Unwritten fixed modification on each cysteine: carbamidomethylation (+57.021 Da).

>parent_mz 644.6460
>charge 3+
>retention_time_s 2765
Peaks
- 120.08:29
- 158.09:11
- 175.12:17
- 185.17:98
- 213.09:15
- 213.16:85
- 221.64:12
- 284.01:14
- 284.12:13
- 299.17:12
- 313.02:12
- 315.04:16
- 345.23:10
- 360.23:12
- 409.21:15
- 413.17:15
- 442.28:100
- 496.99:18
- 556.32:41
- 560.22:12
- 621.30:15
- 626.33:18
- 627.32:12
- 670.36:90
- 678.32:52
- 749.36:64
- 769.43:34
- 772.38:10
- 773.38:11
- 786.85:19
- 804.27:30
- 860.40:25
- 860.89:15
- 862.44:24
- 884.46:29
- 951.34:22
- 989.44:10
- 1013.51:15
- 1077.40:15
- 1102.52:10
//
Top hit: VIFPDAEM(+15.99)EDVNNPGLR (99%)
Modified residues: oxidation on M8
Formula: C83H130N22O29S
Calculated monoisotopic mass: 1930.9095 Da
Matched intensity: 61%
Bond coverage: 11 of 16
Organism: Homo sapiens
Observed mass: 1930.916 Da
Residues whose order the peaks leave open: V1-I2, P4-E7, G15-L16
Matched peaks: 120.08 = immonium F, 158.09 = y1-NH3, 175.12 = y1, 185.17 = a2, 213.09 = internal PD, 213.16 = b2, 221.64 = y4++, 284.12 = internal PDA, 345.23 = y3, 360.23 = b3, 413.17 = internal PDAE, 442.28 = y4, 556.32 = y5, 670.36 = y6, 769.43 = y7, 772.38 = b7, 786.85 = y14++, 884.46 = y8, 1013.51 = y9

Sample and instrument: Derived from Homo sapiens. The sample was digested using trypsin. Fragmentation: HCD.